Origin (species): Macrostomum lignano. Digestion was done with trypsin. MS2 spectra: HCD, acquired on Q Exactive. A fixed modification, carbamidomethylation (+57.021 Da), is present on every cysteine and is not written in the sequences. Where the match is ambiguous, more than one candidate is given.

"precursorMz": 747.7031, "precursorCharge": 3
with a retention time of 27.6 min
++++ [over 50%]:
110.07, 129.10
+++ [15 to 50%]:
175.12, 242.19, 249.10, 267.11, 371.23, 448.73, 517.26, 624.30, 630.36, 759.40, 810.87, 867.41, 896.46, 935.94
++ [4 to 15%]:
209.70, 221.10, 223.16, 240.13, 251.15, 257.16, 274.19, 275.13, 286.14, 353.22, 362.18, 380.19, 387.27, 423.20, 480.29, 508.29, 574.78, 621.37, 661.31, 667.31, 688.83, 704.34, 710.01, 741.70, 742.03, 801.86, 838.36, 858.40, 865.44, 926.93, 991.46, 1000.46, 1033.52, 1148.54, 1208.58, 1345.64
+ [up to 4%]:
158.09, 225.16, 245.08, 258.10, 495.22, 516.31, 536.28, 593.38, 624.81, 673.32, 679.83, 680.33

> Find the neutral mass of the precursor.
The value is 2240.087 Da, the product of (m/z − 1.00728) and 3.

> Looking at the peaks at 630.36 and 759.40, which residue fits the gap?
They sit 129.04 apart, and that matches glutamate (E) (residue mass 129.04).

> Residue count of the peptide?
Residue count: 18.

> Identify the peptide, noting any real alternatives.
LKEHLEDEVDHHENEIVR (confident, 99%)

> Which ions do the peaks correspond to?
110.07,H immonium
158.09,y1-NH3
175.12,y1
223.16,internal HL-CO
225.16,b2-NH3
242.19,b2
245.08,internal ED
249.10,internal EH-H2O
251.15,internal HL
257.16,y2-NH3
267.11,internal EH
274.19,y2
275.13,internal HH
353.22,b3-H2O
362.18,internal EHL-H2O
371.23,b3
380.19,internal EHL
387.27,y3
448.73,y7(2+)
480.29,a4
495.22,internal HLED
508.29,b4
516.31,y4
517.26,y8(2+)
574.78,y9(2+)
593.38,a5
621.37,b5
630.36,y5
667.31,y16(3+)
673.32,b11(2+)
679.83,y11-H2O(2+)
680.33,y11-H2O(2+) isotope
688.83,y11(2+)
710.01,y17(3+)
741.70,precursor-H2O(3+)
742.03,precursor-NH3(3+)
759.40,y6
801.86,y13-H2O(2+)
810.87,y13(2+)
858.40,y14-H2O(2+)
865.44,b7
867.41,y14(2+)
896.46,y7
926.93,y15-H2O(2+)
935.94,y15(2+)
991.46,y16-H2O(2+)
1000.46,y16(2+)
1033.52,y8
1148.54,y9
1208.58,b10
1345.64,b11